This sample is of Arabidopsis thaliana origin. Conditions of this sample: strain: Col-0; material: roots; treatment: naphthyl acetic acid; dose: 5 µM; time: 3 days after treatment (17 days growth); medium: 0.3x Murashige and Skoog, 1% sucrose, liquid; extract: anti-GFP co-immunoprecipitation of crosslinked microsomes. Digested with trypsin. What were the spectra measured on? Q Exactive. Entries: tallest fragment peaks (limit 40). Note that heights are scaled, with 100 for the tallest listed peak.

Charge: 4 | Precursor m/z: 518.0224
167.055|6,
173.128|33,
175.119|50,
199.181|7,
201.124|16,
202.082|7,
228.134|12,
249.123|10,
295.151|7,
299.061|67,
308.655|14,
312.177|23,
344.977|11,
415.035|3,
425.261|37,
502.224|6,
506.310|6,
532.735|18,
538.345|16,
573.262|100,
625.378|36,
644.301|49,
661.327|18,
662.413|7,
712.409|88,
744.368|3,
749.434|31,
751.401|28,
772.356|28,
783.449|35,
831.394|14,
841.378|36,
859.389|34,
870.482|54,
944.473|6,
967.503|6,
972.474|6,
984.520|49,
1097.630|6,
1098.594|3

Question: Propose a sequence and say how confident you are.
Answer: ATREDAQSIINSASSLLHR (confident)

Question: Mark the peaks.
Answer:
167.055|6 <unassigned>,
173.128|33 <int SI-CO>,
175.119|50 <y1+>,
199.181|7 <unassigned>,
201.124|16 <int SI>,
202.082|7 <int NS>,
228.134|12 <int IN>,
249.123|10 <unassigned>,
295.151|7 <y2-NH3+>,
299.061|67 <unassigned>,
308.655|14 <unassigned>,
312.177|23 <y2+>,
344.977|11 <unassigned>,
415.035|3 <unassigned>,
425.261|37 <y3+>,
502.224|6 <int TRED>,
506.310|6 <unassigned>,
532.735|18 <unassigned>,
538.345|16 <y4+>,
573.262|100 <b5+>,
625.378|36 <y5+>,
644.301|49 <b6+>,
661.327|18 <unassigned>,
662.413|7 <unassigned>,
712.409|88 <y6+>,
744.368|3 <a7+>,
749.434|31 <unassigned>,
751.401|28 <unassigned>,
772.356|28 <b7+>,
783.449|35 <y7+>,
831.394|14 <a8+>,
841.378|36 <b8-H2O+>,
859.389|34 <b8+>,
870.482|54 <y8+>,
944.473|6 <a9+>,
967.503|6 <y9-NH3+>,
972.474|6 <b9+>,
984.520|49 <y9+>,
1097.630|6 <unassigned>,
1098.594|3 <unassigned>

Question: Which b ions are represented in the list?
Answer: b5, b6, b7, b8 and b9.

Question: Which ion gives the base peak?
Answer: The signal at m/z 573.262 is annotated b5+: the first 5 residues (ATRED), charge 1+.